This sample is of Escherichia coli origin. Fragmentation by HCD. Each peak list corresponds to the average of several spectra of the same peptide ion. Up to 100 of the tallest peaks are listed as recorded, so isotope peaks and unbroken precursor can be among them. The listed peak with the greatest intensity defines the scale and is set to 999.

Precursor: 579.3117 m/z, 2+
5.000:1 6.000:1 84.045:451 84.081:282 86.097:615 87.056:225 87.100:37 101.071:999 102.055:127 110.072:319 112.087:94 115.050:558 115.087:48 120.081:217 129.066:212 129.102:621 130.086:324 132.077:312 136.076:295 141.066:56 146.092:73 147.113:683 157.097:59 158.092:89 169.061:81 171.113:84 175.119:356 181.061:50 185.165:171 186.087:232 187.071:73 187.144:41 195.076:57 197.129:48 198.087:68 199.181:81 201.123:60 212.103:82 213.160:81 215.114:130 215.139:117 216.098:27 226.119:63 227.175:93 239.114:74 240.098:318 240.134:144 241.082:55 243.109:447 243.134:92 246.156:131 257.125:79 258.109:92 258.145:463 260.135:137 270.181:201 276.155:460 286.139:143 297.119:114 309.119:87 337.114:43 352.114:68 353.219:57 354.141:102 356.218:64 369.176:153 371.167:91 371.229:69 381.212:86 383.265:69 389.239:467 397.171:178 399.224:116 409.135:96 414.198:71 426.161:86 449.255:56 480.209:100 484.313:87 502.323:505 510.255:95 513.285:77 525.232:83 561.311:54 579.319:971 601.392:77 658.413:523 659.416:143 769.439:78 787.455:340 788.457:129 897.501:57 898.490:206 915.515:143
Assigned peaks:
147.113	y1
276.155	y2
389.239	y3
502.323	y4
601.392	y5
658.413	y6
787.455	y7
915.515	y8
115.050	b2
243.109	b3
371.167	b4
129.102	y1-18
130.086	y1-17
258.145	y2-18
371.229	y3-18
484.313	y4-18
769.439	y7-18
897.501	y8-18
898.490	y8-17
449.255	y8-18^2
513.285	y9-18^2
354.141	b4-17
87.056	a2
215.114	a3
579.319	p^2
157.097	internal-GV
158.092	internal-GQ-28
169.061	internal-EG-18
185.165	internal-VL-28
186.087	internal-GQ
187.071	internal-EG
199.181	internal-LL-28
213.160	internal-VL
215.139	internal-LE-28
227.175	internal-LL
240.098	internal-QE-18
243.134	internal-LE
257.125	internal-QQ
258.109	internal-QE
270.181	internal-GVL
286.139	internal-EGV
356.218	internal-LLE
383.265	internal-GVLL
399.224	internal-EGVL
414.198	internal-QEGV
84.045	immonium E-18
84.081	immonium K-17
86.097	immonium L/I
101.071	immonium Q
102.055	immonium E
87.100	immonium L/I isotope
659.416	y6 isotope
788.457	y7 isotope
Rank 1: GGQQEGVLLEK [99%]
Modifications: none
Theoretical neutral mass: 1156.6088 Da
Intensity explained: 74%
Backbone bonds with an ion: 9 of 10
Species: Escherichia coli